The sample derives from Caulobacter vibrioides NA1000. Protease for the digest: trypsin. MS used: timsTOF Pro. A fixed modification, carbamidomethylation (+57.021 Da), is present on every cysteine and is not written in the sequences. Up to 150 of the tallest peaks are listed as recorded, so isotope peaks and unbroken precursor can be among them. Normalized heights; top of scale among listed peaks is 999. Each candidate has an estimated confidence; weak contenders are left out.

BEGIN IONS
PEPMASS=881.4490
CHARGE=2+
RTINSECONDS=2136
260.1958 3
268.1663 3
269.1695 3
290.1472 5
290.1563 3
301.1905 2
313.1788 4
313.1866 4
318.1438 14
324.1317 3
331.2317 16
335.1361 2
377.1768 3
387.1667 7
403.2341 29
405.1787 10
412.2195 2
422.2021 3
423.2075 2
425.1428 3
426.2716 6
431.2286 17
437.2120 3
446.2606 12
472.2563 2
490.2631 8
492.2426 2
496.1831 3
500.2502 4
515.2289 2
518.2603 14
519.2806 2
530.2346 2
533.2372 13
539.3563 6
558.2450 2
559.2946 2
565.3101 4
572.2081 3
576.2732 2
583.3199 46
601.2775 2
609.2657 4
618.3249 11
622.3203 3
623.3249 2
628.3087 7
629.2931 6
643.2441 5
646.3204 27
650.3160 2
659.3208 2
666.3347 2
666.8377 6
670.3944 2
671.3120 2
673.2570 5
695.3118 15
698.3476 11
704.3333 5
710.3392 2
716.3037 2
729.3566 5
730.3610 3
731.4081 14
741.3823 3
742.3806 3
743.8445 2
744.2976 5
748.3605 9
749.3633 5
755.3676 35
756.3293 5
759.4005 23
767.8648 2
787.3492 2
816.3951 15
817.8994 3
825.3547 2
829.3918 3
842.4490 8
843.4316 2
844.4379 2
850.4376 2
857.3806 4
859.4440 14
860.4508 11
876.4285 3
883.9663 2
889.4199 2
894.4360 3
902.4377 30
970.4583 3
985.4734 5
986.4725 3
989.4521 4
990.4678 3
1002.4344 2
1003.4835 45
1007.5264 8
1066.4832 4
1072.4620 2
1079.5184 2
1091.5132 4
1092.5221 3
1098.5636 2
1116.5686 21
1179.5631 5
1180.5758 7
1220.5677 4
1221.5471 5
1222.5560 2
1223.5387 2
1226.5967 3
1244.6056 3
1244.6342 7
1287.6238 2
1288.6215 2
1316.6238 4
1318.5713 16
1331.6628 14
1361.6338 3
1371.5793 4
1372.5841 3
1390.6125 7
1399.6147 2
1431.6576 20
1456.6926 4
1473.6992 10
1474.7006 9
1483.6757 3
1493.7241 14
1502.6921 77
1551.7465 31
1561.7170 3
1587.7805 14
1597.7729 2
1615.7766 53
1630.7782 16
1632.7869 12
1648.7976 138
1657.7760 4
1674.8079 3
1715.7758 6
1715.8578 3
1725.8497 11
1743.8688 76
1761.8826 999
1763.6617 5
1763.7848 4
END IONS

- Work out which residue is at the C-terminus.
  Lysine, symbol K.

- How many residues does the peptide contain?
  16 residues.

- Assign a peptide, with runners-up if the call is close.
  LPGYSQLTFGDHDAIK
Match probability: 99%

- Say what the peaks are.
  260.1958 y2 | 331.2317 y3 | 446.2606 y4 | 583.3199 y5 | 698.3476 y6 | 755.3676 y7 | 902.4377 y8 | 1003.4835 y9 | 1116.5686 y10 | 1244.6342 y11 | 1331.6628 y12 | 666.3347 y12(2+) | 1551.7465 y14 | 1648.7976 y15 | 268.1663 b3 | 431.2286 b4 | 518.2603 b5 | 646.3204 b6 | 759.4005 b7 | 1007.5264 b9 | 1179.5631 b11 | 1316.6238 b12 | 1431.6576 b13 | 1502.6921 b14 | 1615.7766 b15 | 565.3101 y5-18 | 985.4734 y9-18 | 1098.5636 y10-18 | 767.8648 y14-17(2+) | 1630.7782 y15-18 | 816.3951 y15-17(2+) | 500.2502 b5-18 | 628.3087 b6-18 | 629.2931 b6-17 | 742.3806 b7-17 | 842.4490 b8-18 | 843.4316 b8-17 | 1597.7729 b15-18 | 403.2341 a4 | 490.2631 a5 | 618.3249 a6 | 731.4081 a7 | 1474.7006 a14 | 1587.7805 a15 | 1761.8826 p | 318.1438 int(PGY) | 324.1317 int(HDA) | 405.1787 int(PGYS) | 425.1428 int(GDHD) | 437.2120 int(HDAI) | 492.2426 int(YSQL) | 533.2372 int(PGYSQ) | 844.4379 b8-17 isotope | 986.4725 y9-18 isotope | 1180.5758 b11 isotope
Likely also present: NVVLIMTTNAGASDAQR (2+, m/z 880.95): 313.1866 b3 | 426.2716 b4 | 539.3563 b5 | 576.2732 y5 | 670.3944 b6 | 704.3333 y7 | 1091.5132 y11 | 1222.5560 y12